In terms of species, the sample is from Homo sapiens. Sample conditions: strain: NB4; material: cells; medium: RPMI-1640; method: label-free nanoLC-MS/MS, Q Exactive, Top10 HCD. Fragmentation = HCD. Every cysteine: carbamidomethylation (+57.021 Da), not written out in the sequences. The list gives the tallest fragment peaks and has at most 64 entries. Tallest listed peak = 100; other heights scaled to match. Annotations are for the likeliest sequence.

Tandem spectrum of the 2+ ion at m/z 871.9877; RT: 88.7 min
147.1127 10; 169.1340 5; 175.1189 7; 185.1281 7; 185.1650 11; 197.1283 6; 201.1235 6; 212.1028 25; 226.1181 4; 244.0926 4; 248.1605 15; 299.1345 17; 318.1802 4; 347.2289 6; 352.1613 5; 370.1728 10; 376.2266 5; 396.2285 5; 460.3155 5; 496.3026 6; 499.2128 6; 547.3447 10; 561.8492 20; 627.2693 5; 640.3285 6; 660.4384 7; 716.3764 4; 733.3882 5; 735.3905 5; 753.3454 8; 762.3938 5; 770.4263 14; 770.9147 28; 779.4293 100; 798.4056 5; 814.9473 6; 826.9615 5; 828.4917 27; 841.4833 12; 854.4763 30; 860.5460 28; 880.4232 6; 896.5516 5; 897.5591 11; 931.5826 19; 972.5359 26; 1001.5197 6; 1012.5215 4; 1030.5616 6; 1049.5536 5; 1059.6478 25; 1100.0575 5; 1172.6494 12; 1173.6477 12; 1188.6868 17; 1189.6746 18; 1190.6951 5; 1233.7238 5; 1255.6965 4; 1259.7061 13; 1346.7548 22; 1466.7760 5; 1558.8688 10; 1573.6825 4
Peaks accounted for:
  147.1127 y1 +K
  248.1605 y2 +T
  347.2289 y3 +V
  460.3155 y4 +L
  547.3447 y5 +S
  860.5460 y8 +SIL
  931.5826 y9 +A
  1059.6478 y10 +Q
  1188.6868 y11 +E
  1346.7548 y13 +SA
  779.4293 y15(2+) +PN
  814.9473 y16(2+) +A
  185.1281 b2 +LA
  396.2285 b4 +PN
  770.4263 y15-H2O(2+)
  770.9147 y15-NH3(2+)
  201.1235 int. SI
  212.1028 int. PN
  299.1345 int. PNS
  370.1728 int. APNS
  499.2128 int. PNSAE
  627.2693 int. PNSAEQ
Candidate: LAPNSAEQASILSLVTK via the M+1 peak [strong]
Theoretical neutral mass: 1740.9622 Da; From protein: Interleukin enhancer-binding factor 2 (ILF2, Q12905); Taxon: Homo sapiens